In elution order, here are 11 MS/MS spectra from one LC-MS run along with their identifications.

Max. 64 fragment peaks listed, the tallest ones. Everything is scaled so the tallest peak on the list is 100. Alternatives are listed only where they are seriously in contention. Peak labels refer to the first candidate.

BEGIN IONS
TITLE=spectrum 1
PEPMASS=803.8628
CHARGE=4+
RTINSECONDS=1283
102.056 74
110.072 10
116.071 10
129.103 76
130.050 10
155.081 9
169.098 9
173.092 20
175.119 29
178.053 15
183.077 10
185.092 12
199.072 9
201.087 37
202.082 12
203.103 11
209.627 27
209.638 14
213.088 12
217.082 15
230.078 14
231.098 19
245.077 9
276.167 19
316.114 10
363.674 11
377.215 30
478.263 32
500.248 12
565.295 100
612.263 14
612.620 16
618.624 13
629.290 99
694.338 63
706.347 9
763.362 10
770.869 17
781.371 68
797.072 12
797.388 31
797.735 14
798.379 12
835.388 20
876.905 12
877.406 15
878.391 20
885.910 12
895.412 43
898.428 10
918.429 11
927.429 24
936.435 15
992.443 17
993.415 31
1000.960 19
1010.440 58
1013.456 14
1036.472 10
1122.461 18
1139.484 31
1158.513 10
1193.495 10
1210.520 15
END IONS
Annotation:
175.119	y(1) +R
276.167	y(2) +T
377.215	y(3) +T
478.263	y(4) +T
565.295	y(5) +S
694.338	y(6) +E
781.371	y(7) +S
895.412	y(8) +N
1010.440	y(9) +D
1139.484	y(10) +E
1210.520	y(11) +A
500.248	b(5)
629.290	b(6) +E
363.674	b(7)^2 +P
797.388	b(8) +A
898.428	b(9) +T
1013.456	b(10) +D
706.347	b(14)^2
770.869	b(15)^2 +E
835.388	b(16)^2 +E
885.910	b(17)^2 +T
936.435	b(18)^2 +T
1000.960	b(19)^2 +E
1036.472	b(20)^2 +A
1158.513	b(22)^2 +ED
763.362	y(7)-H2O
877.406	y(8)-H2O
878.391	y(8)-NH3
993.415	y(9)-NH3
1122.461	y(10)-NH3
1193.495	y(11)-NH3
612.263	b(6)-NH3
876.905	b(17)-H2O^2
927.429	b(18)-H2O^2
155.081	internal AT-H2O
169.098	internal PA
173.092	internal AT
183.077	internal EA-H2O
185.092	internal TT-H2O
199.072	internal TD-H2O
201.087	internal EA
202.082	internal NS
203.103	internal TT
213.088	internal ET-H2O
217.082	internal TD
230.078	internal DN
231.098	internal ET
245.077	internal ED
316.114	internal AED
102.056	imm(E)
Candidate: KNGEAEPATDNGKVEETTEAEDNSESTTTR picked at isotope +2 99%
PTMs: none | Elemental formula: C126H204N38O60 | Monoisotopic mass: 3209.4080 Da | Bond coverage: 22 of 29 | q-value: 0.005

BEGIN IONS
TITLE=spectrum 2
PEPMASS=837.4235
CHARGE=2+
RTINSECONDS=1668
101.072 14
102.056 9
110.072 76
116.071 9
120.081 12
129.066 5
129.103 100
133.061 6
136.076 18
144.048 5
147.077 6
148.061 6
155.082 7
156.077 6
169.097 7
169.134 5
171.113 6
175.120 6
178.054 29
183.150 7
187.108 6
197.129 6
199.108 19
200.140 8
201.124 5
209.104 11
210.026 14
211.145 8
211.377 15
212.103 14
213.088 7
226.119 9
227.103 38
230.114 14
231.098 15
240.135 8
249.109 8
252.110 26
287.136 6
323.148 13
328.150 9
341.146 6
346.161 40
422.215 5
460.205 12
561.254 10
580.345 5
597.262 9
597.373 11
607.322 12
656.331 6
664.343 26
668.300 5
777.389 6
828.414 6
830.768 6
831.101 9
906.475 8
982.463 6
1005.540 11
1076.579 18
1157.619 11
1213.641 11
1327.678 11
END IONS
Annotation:
249.109	y(2) +ET
346.161	y(3) +P
460.205	y(4) +N
597.262	y(5) +H
668.300	y(6) +A
200.140	b(2) +KA
906.475	b(9)
1005.540	b(10) +V
1076.579	b(11) +A
1213.641	b(12) +H
607.322	b(12)^2
1327.678	b(13) +N
664.343	b(13)^2
777.389	b(15)^2 +PE
102.056	y(1)-H2O
231.098	y(2)-H2O
328.150	y(3)-H2O
828.414	precursor-NH3^2
323.148	internal AHN
341.146	internal NPE
422.215	internal VAHN
110.072	imm(H)
136.076	imm(Y)
Candidate: KASGNYATLVAHNPET picked at isotope +1 99%
PTMs: none | Elemental formula: C72H113N21O25 | Monoisotopic mass: 1671.8216 Da | Bond coverage: 8 of 15 | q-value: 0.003

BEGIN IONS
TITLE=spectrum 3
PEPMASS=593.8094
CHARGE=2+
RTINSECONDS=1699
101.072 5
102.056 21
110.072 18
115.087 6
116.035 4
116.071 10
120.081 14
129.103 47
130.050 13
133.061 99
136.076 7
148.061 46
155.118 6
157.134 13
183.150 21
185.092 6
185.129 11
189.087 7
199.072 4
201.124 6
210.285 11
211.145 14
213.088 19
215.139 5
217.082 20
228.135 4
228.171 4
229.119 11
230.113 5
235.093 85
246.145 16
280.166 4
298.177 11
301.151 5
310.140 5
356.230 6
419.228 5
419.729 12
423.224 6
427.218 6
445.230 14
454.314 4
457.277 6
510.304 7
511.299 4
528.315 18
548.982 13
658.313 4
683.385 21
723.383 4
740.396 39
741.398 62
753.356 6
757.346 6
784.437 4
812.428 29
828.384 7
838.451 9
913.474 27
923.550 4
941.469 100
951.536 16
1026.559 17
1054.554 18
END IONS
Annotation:
148.061	y(1) +E
235.093	y(2) +S
445.230	y(4) +PL
228.171	b(2) +KV
356.230	b(3) +Q
457.277	b(4) +T
528.315	b(5) +A
740.396	b(7) +PD
419.228	b(8)^2 +P
130.050	y(1)-H2O
217.082	y(2)-H2O
427.218	y(4)-H2O
211.145	b(2)-NH3
510.304	b(5)-H2O
280.166	internal PLS-H2O
298.177	internal PLS
301.151	internal QTA
310.140	internal PDP
423.224	internal PDPL
101.072	imm(Q)
102.056	imm(E)
419.729	b(8)^2 isotope
741.398	b(7) isotope
Candidate: KVQTAPDPLSE picked at isotope +2 90%
PTMs: none | Elemental formula: C51H85N13O19 | Monoisotopic mass: 1183.6085 Da | Bond coverage: 8 of 10 | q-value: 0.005

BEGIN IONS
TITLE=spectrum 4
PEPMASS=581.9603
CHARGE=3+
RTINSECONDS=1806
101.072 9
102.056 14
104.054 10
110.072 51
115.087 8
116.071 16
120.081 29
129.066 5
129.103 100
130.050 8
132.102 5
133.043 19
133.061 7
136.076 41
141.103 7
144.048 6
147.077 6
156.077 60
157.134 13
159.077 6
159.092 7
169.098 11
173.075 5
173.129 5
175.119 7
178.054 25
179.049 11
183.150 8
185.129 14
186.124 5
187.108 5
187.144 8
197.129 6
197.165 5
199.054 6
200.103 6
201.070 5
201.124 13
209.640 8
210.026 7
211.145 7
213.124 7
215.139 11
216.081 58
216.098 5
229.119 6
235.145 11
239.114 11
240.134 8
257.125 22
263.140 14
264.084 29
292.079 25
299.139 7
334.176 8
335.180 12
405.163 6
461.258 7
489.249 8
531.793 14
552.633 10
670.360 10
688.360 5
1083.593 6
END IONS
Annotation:
156.077	y(1) +H
257.125	y(2) +T
129.066	y(2)^2
235.145	y(4)^2 +VI
670.360	y(14)^2
292.079	b(2) +C[+57.0215]M
405.163	b(3) +I
239.114	y(2)-H2O
133.043	a(1)
264.084	a(2)
216.098	internal TGG
104.054	imm(M)
110.072	imm(H)
Candidate: C[+57.0215]MITGGANTGRVGVITH 90%
PTMs: carbamidomethylation on C1 | Elemental formula: C71H122N24O23S2 | Monoisotopic mass: 1742.8556 Da | Precursor error: +2.0 ppm | Bond coverage: 5 of 16 | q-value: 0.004

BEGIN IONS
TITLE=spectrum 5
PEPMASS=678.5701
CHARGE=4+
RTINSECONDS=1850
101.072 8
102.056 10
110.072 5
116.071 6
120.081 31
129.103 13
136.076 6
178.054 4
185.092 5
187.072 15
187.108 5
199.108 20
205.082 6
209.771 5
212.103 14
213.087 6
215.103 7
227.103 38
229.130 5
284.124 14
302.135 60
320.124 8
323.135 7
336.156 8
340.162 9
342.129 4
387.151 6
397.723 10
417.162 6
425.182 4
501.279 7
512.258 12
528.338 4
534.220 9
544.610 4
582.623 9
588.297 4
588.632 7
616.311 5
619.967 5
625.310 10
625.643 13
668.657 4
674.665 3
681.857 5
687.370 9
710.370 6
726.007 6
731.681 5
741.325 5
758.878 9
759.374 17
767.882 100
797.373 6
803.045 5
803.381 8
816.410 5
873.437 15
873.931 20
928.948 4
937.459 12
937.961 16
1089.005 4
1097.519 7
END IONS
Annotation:
205.082	y(2) +EG
302.135	y(3) +P
417.162	y(4) +D
501.279	b(4)
397.723	b(6)^2 +RH
625.310	b(10)^2
681.857	b(11)^2 +L
710.370	b(12)^2 +G
767.882	b(13)^2 +D
512.258	b(13)^3
816.410	b(14)^2 +P
544.610	b(14)^3
873.437	b(15)^2 +N
582.623	b(15)^3
937.459	b(16)^2 +Q
731.681	b(19)^3 +FGD
803.045	b(21)^3 +VD
187.072	y(2)-H2O
284.124	y(3)-H2O
616.311	b(10)-H2O^2
758.878	b(13)-H2O^2
759.374	b(13)-NH3^2
928.948	b(16)-NH3^2
185.092	internal DP-CO
187.108	internal DV-CO
199.108	internal PE-CO
212.103	internal PN
213.087	internal DP
215.103	internal DV
227.103	internal PE
320.124	internal FGD
340.162	internal PNQ
342.129	internal DPE
387.151	internal GDVD
101.072	imm(Q)
102.056	imm(E)
110.072	imm(H)
120.081	imm(F)
803.381	b(21)^3 isotope
873.931	b(15)^2 isotope
937.961	b(16)^2 isotope
Candidate: KRTDRHPPC[+57.0215]TLGDPNQFGDVDPEG picked at isotope +3 90%; or KRTDRHPPC[+57.0215]TLGDPN[+0.9840]QFGDVDPEG picked at isotope +2 5%
The extra dalton could be deamidation or an isotope peak.
PTMs: carbamidomethylation on C9 | Elemental formula: C113H174N36O40S | Monoisotopic mass: 2707.2409 Da | Bond coverage: 13 of 23

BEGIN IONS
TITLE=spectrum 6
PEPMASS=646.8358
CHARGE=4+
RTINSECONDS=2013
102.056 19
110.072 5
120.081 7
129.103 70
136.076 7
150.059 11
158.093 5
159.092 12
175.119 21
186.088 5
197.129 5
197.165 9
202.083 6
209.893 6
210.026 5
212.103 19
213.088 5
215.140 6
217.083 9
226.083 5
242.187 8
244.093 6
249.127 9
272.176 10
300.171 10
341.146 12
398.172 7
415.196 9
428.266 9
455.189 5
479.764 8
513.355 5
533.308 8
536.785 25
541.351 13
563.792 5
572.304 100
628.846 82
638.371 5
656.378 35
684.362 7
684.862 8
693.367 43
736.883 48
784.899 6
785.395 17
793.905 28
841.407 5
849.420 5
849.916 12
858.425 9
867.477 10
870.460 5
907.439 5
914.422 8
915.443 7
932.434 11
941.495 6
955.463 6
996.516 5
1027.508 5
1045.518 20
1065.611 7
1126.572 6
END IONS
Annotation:
175.119	y(1) +R
479.764	y(8)^2
536.785	y(9)^2 +N
572.304	y(10)^2 +A
628.846	y(11)^2 +I
693.367	y(12)^2 +E
736.883	y(13)^2 +S
793.905	y(14)^2 +N
858.425	y(15)^2 +E
915.443	y(16)^2 +N
242.187	b(2) +KI
428.266	b(3) +W
541.351	b(4) +L
656.378	b(5) +D
867.477	b(7) +PN
996.516	b(8) +E
158.093	y(1)-NH3
870.460	y(7)-NH3
941.495	y(8)-NH3
1126.572	y(10)-NH3
563.792	y(10)-NH3^2
684.362	y(12)-H2O^2
784.899	y(14)-H2O^2
785.395	y(14)-NH3^2
849.420	y(15)-H2O^2
849.916	y(15)-NH3^2
955.463	y(17)-NH3^2
638.371	b(5)-H2O
513.355	a(4)
186.088	internal AN
202.083	internal NS
212.103	internal PN
213.088	internal DP
217.083	internal SE
226.083	internal NE-H2O
244.093	internal NE
272.176	internal IW-CO
300.171	internal IW
341.146	internal PNE
415.196	internal WLD
455.189	internal PNEN
102.056	imm(E)
159.092	imm(W)
684.862	y(12)-H2O^2 isotope
Candidate: KIWLDPNENSEIANANSRQNIR picked at isotope +2 99%
PTMs: none | Elemental formula: C109H176N36O37 | Monoisotopic mass: 2581.2997 Da | Bond coverage: 14 of 21 | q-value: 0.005

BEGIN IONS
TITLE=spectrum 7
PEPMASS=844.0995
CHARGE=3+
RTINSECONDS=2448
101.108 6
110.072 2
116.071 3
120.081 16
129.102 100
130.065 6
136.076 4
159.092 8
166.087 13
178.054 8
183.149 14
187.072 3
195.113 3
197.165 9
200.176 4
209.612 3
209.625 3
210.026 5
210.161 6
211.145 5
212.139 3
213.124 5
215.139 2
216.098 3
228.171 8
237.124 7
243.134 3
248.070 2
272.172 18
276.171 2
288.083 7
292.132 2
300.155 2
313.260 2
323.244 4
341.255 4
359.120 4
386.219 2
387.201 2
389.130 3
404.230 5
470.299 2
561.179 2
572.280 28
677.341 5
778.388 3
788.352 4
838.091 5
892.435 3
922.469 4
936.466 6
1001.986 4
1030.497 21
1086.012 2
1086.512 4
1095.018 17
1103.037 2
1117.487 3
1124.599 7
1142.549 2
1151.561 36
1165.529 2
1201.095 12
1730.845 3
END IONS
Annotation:
116.071	y(1) +P
272.172	y(2) +R
387.201	y(3) +D
572.280	y(5) +GQ
788.352	y(7) +TD
1117.487	y(10) +NSQ
936.466	y(17)^2
1001.986	y(18)^2 +M
1030.497	y(19)^2 +G
1095.018	y(20)^2 +E
1151.561	y(21)^2 +L
1201.095	y(22)^2 +V
228.171	b(2) +KV
341.255	b(3) +L
470.299	b(4) +E
1086.012	y(20)-H2O^2
1086.512	y(20)-NH3^2
1142.549	y(21)-H2O^2
210.161	b(2)-H2O
211.145	b(2)-NH3
323.244	b(3)-H2O
101.108	a(1)
200.176	a(2)
313.260	a(3)
838.091	precursor-NH3^3
187.072	internal EG
215.139	internal LE-CO
216.098	internal SQ
243.134	internal LE
300.155	internal LEG
Candidate: KVLEGMSVVRAIENSQTDGQDRP picked at isotope +1 99%
PTMs: none | Elemental formula: C104H177N33O38S | Monoisotopic mass: 2528.2653 Da | Bond coverage: 12 of 22 | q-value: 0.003

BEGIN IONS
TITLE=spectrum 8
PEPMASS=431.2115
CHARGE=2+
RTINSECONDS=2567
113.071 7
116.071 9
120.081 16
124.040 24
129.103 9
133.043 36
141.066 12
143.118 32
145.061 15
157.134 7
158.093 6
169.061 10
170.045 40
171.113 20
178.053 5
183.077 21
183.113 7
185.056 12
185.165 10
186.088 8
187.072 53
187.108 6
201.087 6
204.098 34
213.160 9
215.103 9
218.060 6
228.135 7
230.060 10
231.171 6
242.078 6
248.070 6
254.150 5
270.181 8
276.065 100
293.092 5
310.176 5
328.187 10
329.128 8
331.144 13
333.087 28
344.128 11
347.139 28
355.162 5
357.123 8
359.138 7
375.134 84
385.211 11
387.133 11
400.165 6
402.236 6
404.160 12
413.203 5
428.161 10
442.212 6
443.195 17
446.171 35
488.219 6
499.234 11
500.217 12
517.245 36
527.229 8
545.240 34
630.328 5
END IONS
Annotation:
204.098	y(2) +NA
276.065	b(2) +C[+57.0215]D
375.134	b(3) +V
488.219	b(4) +L
545.240	b(5) +G
186.088	y(2)-H2O
187.072	y(2)-NH3
357.123	b(3)-H2O
527.229	b(5)-H2O
133.043	a(1)
248.070	a(2)
347.139	a(3)
517.245	a(5)
270.181	internal VLG
328.187	internal DVL
385.211	internal DVLG
Candidate: C[+57.0215]DVLGLNA 99%
PTMs: carbamidomethylation on C1 | Elemental formula: C35H60N10O13S | Monoisotopic mass: 860.4062 Da | Precursor error: +2.6 ppm | Bond coverage: 5 of 7 | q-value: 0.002

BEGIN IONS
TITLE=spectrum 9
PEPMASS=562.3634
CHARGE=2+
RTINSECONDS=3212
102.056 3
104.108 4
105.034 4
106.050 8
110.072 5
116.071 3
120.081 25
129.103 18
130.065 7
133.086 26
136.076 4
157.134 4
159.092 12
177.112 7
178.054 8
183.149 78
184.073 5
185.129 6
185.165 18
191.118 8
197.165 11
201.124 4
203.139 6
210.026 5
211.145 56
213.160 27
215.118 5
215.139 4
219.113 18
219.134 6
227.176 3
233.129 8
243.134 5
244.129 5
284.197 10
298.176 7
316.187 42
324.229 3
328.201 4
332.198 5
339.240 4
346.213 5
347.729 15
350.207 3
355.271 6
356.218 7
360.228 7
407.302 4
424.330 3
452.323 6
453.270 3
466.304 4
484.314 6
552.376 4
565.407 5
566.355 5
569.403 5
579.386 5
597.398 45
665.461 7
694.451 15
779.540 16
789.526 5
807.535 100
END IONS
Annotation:
106.050	y(1) +S
219.134	y(2) +I
316.187	y(3) +P
355.271	b(3) +KLL
484.314	b(4) +E
597.398	b(5) +L
694.451	b(6) +P
347.729	b(6)^2
807.535	b(7) +L
201.124	y(2)-H2O
298.176	y(3)-H2O
466.304	b(4)-H2O
579.386	b(5)-H2O
789.526	b(7)-H2O
569.403	a(5)
779.540	a(7)
324.229	internal LPL
356.218	internal LLE
453.270	internal LELP
102.056	imm(E)
Candidate: KLLELPLPIS picked at isotope +1 99%
PTMs: none | Elemental formula: C54H95N11O14 | Monoisotopic mass: 1121.7060 Da | Bond coverage: 7 of 9 | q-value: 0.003

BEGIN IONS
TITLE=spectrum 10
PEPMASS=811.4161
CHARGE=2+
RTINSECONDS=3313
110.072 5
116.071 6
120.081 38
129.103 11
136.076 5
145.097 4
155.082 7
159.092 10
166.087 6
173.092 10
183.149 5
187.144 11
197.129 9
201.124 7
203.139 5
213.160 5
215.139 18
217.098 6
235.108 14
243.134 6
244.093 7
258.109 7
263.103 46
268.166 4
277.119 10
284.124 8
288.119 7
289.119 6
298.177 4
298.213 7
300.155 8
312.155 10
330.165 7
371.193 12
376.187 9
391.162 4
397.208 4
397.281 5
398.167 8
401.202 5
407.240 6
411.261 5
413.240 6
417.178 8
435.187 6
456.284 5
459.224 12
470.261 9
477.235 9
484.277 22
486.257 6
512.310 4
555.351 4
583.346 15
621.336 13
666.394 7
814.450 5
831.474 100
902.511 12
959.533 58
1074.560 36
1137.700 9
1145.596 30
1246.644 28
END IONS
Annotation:
166.087	y(1) +F
621.336	y(5)
831.474	y(7) +PL
902.511	y(8) +A
959.533	y(9) +G
1074.560	y(10) +D
1145.596	y(11) +A
1246.644	y(12) +T
263.103	b(2) +FD
376.187	b(3) +I
477.235	b(4) +T
277.119	y(2)-H2O
814.450	y(7)-NH3
459.224	b(4)-H2O
235.108	a(2)
145.097	internal TA-CO
155.082	internal TA-H2O
173.092	internal TA
187.144	internal IT-CO
197.129	internal IT-H2O
215.139	internal IT
243.134	internal IE
244.093	internal ADG
268.166	internal PLG
288.119	internal TAD
312.155	internal DIT-H2O
330.165	internal DIT
401.202	internal DITA
666.394	internal PLGRIE
120.081	imm(F)
Candidate: FDITADGAPLGRIEF 99%
PTMs: none | Elemental formula: C74H112N18O23 | Monoisotopic mass: 1620.8148 Da | Precursor error: +1.8 ppm | Bond coverage: 9 of 14 | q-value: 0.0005

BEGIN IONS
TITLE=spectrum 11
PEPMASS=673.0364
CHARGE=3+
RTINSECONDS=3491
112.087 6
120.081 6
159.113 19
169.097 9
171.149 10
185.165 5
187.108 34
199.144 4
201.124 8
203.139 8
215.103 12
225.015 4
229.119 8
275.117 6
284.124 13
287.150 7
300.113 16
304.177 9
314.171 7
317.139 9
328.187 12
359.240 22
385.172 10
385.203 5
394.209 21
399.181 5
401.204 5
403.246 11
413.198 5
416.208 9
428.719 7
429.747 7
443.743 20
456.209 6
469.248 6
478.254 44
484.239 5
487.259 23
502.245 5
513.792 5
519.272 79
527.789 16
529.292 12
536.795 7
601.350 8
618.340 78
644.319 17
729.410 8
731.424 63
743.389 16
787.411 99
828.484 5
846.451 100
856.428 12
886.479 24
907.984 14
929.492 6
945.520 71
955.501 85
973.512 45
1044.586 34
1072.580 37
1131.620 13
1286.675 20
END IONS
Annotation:
203.139	y(2) +LA
359.240	y(3) +R
519.272	y(4) +C[+57.0215]
618.340	y(5) +V
731.424	y(6) +L
846.451	y(7) +D
945.520	y(8) +V
1044.586	y(9) +V
1131.620	y(10) +S
304.177	b(2) +FR
403.246	b(3) +V
601.350	b(5) +PT
787.411	b(7) +AD
394.209	b(7)^2
886.479	b(8) +V
443.743	b(8)^2
973.512	b(9) +S
487.259	b(9)^2
1072.580	b(10) +V
536.795	b(10)^2
1286.675	b(12) +VD
907.984	b(16)^2
502.245	y(4)-NH3
513.792	y(9)-H2O^2
287.150	b(2)-NH3
385.203	b(7)-H2O^2
955.501	b(9)-H2O
478.254	b(9)-H2O^2
527.789	b(10)-H2O^2
159.113	internal VS-CO
169.097	internal VS-H2O
171.149	internal VV-CO
187.108	internal VS
199.144	internal VV
201.124	internal DL-CO
215.103	internal DV
229.119	internal DL
314.171	internal VVD
317.139	internal C[+57.0215]R
328.187	internal VDL
385.172	internal PTAD
401.204	internal DVSV
416.208	internal VC[+57.0215]R
484.239	internal PTADV
529.292	internal LVC[+57.0215]R
112.087	imm(R-NH3)
120.081	imm(F)
Candidate: FRVPTADVSVVDLVC[+57.0215]RLA 99%
PTMs: carbamidomethylation on C15 | Elemental formula: C89H149N25O26S | Monoisotopic mass: 2016.0826 Da | Precursor error: +2.3 ppm | Bond coverage: 13 of 17 | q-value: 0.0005

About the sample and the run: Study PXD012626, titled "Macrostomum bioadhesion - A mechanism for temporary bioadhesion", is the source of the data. Material from Macrostomum lignano was analysed. Sample details: strain: DV1; material: tail tissue; extract: deglycosylated. Protease used: Lys-N. Instrument used: Q Exactive. Fragmentation used: HCD.